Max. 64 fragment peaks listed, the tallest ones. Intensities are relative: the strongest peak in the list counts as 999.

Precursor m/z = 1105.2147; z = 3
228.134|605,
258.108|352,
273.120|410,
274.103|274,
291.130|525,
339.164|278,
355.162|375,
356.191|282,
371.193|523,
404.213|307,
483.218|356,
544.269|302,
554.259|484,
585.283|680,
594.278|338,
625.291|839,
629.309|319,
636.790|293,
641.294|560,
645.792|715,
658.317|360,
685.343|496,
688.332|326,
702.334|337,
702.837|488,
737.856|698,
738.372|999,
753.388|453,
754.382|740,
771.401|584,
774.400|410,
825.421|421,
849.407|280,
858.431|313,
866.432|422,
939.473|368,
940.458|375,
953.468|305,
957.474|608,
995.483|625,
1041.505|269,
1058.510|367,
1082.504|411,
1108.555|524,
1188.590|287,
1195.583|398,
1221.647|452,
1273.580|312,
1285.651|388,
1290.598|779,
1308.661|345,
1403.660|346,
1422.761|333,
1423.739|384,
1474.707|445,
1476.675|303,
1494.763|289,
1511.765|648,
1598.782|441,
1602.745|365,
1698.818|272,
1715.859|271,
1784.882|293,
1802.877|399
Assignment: QVQTSGGLWTECIAQLSPEQQAAIQELLNSA (0.99)
PTMs: none
Matched intensity: 59%
Cleavages seen: 17 of 30
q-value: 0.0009
Observed mass: 3312.622 Da
Ion assignments: y3 = 291.130; y4 = 404.213; y7 = 774.400; y12 = 1285.651; y14 = 1511.765; y15 = 1598.782; b2 = 228.134; b3 = 356.191; b5 = 544.269; b7 = 658.317; b8 = 771.401; b9 = 957.474; b10 = 1058.510; b12 = 1290.598; b13 = 1403.660; b14 = 1474.707; b15 = 1602.745; b16 = 1715.859; b17 = 1802.877; y3-H2O = 273.120; y3-NH3 = 274.103; y6-NH3 = 629.309; y14-NH3 = 1494.763; b3-NH3 = 339.164; b7-NH3 = 641.294; b8-H2O = 753.388; b8-NH3 = 754.382; b9-H2O = 939.473; b9-NH3 = 940.458; b10-NH3 = 1041.505; b16-NH3 = 1698.818; b17-H2O = 1784.882; internal EQ = 258.108; internal PEQ = 355.162; internal IQE = 371.193; internal PEQQ = 483.218; internal PEQQA = 554.259; internal PEQQAA = 625.291

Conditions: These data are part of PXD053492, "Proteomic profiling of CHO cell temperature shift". Sampled organism(s): Cricetulus griseus. Sample conditions: strain: CHO-K1 (monoclonal antibody producing); material: cells; medium: SFM-II; treatment: 37 °C (no shift). enzyme=trypsin. Run on Orbitrap Eclipse, fragmented with HCD.